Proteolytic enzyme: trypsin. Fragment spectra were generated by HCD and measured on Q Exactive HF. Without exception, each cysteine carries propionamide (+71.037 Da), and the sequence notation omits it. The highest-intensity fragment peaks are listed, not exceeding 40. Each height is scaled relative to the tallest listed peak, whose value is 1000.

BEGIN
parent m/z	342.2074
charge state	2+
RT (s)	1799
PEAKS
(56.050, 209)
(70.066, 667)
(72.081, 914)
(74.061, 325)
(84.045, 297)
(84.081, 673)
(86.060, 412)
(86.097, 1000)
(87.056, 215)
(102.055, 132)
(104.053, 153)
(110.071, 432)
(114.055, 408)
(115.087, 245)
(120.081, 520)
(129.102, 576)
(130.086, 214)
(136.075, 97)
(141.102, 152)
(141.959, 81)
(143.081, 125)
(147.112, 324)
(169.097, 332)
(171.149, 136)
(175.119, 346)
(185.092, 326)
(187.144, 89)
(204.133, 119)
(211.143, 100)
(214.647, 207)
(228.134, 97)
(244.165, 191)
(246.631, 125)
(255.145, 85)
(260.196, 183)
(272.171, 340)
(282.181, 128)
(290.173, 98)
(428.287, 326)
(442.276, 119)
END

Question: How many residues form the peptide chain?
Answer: 7 residues long.

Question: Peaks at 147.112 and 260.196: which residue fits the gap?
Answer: The two peaks differ by 113.084; this matches leucine or isoleucine (L/I), residue mass 113.084.

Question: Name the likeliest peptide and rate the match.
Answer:
* [Acetyl]-AAAPALK, 0.99

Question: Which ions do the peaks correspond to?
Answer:
* 147.112 = y(1)
* 260.196 = y(2)
* 428.287 = y(4)
* 214.647 = y(4)^2
* 114.055 = b(1)
* 185.092 = b(2)
* 129.102 = y(1)-18
* 130.086 = y(1)-17
* 86.060 = a(1)
* 228.134 = a(3)
* 282.181 = int PAL
* 70.066 = imm P
* 84.081 = imm K-17
* 86.097 = imm L/I

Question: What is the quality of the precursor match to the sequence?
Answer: Theoretical m/z = 342.2080, thus error = -1.6 ppm.

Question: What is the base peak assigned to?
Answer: mz=86.097; ion=imm L/I; description=the immonium ion of leucine or isoleucine